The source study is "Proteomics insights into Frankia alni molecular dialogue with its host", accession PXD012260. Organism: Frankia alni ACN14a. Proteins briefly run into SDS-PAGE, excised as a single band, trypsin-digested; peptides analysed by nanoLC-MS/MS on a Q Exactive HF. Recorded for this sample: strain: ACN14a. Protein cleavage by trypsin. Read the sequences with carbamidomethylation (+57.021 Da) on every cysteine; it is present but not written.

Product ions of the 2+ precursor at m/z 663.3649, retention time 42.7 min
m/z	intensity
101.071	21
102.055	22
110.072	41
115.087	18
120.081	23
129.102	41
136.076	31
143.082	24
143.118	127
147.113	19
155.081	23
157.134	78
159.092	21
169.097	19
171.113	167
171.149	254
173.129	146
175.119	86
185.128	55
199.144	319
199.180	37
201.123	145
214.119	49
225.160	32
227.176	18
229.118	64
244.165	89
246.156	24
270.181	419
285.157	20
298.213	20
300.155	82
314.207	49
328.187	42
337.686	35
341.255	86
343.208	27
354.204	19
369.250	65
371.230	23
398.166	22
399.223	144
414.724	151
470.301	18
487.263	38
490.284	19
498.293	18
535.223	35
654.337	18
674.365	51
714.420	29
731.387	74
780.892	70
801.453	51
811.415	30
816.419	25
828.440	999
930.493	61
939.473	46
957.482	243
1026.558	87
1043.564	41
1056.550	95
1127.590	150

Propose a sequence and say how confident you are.
VVAVEPGPSMLAR (99%)

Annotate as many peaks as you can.
175.12: y1; 246.16: y2; 490.28: y4; 674.37: y6; 337.69: y6^2+; 731.39: y7; 828.44: y8; 414.72: y8^2+; 957.48: y9; 1056.55: y10; 1127.59: y11; 199.14: b2; 270.18: b3; 369.25: b4; 498.29: b5; 811.42: y8-17; 939.47: y9-18; 171.15: a2; 341.26: a4; 143.12: internal VA-28; 155.08: internal PG; 157.13: internal LA-28; 171.11: internal VA; 185.13: internal LA; 201.12: internal VE-28; 229.12: internal VE; 300.16: internal AVE; 399.22: internal VAVE; 102.06: Imm-E